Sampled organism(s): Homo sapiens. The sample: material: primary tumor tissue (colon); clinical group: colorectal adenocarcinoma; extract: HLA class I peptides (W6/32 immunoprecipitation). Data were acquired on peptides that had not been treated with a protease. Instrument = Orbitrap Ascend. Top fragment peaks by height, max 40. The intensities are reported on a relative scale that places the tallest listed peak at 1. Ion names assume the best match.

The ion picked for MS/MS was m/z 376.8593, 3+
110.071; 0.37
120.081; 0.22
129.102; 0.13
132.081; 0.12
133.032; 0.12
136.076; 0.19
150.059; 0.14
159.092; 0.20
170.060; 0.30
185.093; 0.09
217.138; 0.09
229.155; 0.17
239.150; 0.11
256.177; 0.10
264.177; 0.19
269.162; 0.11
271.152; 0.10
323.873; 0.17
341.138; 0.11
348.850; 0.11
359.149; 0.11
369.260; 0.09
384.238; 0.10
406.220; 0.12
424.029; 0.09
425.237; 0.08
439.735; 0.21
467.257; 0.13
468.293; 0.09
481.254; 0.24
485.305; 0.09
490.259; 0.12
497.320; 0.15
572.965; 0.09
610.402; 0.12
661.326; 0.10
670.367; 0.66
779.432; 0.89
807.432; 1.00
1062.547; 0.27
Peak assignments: y1 +M = 150.059, b2 +VR = 256.177, b3 +L = 369.260, b5 +WD = 670.367, b6 +H = 807.432, b7 2+ +A = 439.735, b8 2+ +T = 490.259, b2-NH3 = 239.150, b2-NH3 2+ = 120.081, b8-H2O 2+ = 481.254, a6 = 779.432, H immonium = 110.071, W immonium = 159.092
Top candidate: VRLWDHATM
Conf.: 99%
Modified residues: none
Explained intensity: 55%
Bonds covered: 6 of 8
Protein: Serine-threonine kinase receptor-associated protein (STRAP, Q9Y3F4)
Location: 166-174
Organism: Homo sapiens
Precursor neutral mass: 1127.556 Da
Order taken from the database: V1-R2, W4-D5